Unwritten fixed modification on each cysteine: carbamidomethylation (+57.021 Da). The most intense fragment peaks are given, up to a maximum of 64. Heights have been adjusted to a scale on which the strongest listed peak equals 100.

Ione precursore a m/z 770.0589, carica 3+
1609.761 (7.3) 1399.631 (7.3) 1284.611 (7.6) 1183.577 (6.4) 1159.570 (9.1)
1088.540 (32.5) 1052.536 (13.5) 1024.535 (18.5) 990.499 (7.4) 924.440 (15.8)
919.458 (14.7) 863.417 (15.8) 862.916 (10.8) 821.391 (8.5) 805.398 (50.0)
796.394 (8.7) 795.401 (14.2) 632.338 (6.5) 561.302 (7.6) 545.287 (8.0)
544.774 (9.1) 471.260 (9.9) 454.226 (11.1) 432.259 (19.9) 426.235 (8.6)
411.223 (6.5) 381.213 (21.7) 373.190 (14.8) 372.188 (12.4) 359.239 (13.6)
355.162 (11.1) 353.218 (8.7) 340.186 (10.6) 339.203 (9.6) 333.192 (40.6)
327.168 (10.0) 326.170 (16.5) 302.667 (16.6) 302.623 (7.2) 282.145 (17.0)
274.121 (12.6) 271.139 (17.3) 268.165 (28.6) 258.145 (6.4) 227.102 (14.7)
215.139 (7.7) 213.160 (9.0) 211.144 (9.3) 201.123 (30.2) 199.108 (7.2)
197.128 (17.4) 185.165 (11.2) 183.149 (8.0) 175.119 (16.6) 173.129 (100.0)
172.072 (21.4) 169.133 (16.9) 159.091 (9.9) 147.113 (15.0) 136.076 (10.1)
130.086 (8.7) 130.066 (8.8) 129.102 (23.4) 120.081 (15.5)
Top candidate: SLGNVIDPLDTMKEYGTDALR
How sure: 99%
Calculated monoisotopic mass: 2307.1417 Da | Precursor error: +5.7 ppm | Protein match: valine--tRNA ligase (LOC100833141, I1H3J7) | Position in protein: 593-613 | Taxon: Brachypodium distachyon | Observed mass: 2307.155 Da | Order taken from the database: S1-L2, P8-L9, G16-D18, A19-L20
Fragment assignments: y1 = 175.12, y3 = 359.24, y6 = 632.34, y7 = 795.40, y8 = 924.44, y9 = 1052.54, y10 = 1183.58, y11 = 1284.61, y12 = 1399.63, y14 = 1609.76, y14++ = 805.40, y15++ = 862.92, y16++ = 919.46, b2 = 201.12, b3 = 258.15, b4 = 372.19, b5 = 471.26, b10 = 1024.54, y14-H2O++ = 796.39, b4-NH3 = 355.16, b5-NH3 = 454.23, a2 = 173.13, GN internal = 172.07, PL-CO internal = 183.15, VI-CO internal = 185.17, PL internal = 211.14, VI internal = 213.16, GNV internal = 271.14, IDP internal = 326.17, imm. Y = 136.08, y15++ 13C = 863.42

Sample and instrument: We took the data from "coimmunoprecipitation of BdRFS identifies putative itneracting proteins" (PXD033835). The sample analysed here came from Brachypodium distachyon. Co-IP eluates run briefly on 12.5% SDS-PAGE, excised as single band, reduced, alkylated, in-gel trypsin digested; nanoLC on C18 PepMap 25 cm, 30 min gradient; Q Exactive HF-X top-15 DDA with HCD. Conditions of this sample: material: leaf; health: healthy; extract: co-immunoprecipitation eluate, in-gel trypsin digest. Proteins were cut into peptides with trypsin. Fragmented using HCD.